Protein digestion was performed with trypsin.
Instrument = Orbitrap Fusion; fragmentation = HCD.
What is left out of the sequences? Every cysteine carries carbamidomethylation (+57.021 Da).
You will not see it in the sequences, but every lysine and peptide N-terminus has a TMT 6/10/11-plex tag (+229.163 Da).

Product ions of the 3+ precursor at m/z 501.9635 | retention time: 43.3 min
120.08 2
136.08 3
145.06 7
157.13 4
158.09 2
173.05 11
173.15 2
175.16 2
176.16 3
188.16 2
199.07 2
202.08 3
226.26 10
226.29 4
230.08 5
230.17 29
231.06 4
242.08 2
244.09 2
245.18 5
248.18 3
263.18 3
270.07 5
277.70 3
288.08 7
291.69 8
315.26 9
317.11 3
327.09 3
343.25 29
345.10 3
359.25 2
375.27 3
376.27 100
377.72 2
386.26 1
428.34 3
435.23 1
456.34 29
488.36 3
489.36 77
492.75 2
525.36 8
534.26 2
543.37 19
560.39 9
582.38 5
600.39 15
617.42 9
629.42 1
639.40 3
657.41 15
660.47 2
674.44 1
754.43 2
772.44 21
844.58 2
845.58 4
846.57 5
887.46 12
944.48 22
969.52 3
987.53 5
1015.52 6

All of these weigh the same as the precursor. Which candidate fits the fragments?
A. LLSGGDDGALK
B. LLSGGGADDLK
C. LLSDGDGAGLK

The answer is A.

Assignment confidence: 99%
Annotation: 145.06 -> int SG | 173.05 -> int GD | 202.08 -> int SGG | 230.08 -> int GGD | 230.17 -> whole tag | 231.06 -> int DD | 244.09 -> int DGA | 245.18 -> y2++ | 288.08 -> int GDD | 315.26 -> a1 | 317.11 -> int SGGD | 343.25 -> b1 | 345.10 -> int GGDD | 359.25 -> y1-NH3 | 376.27 -> y1 | 428.34 -> a2 | 456.34 -> b2 | 489.36 -> y2 | 525.36 -> b3-H2O | 543.37 -> b3 | 560.39 -> y3 | 582.38 -> b4-H2O | 600.39 -> b4 | 617.42 -> y4 | 639.40 -> b5-H2O | 657.41 -> b5 | 754.43 -> b6-H2O | 772.44 -> b6 | 887.46 -> b7 | 944.48 -> b8 | 987.53 -> a9 | 1015.52 -> b9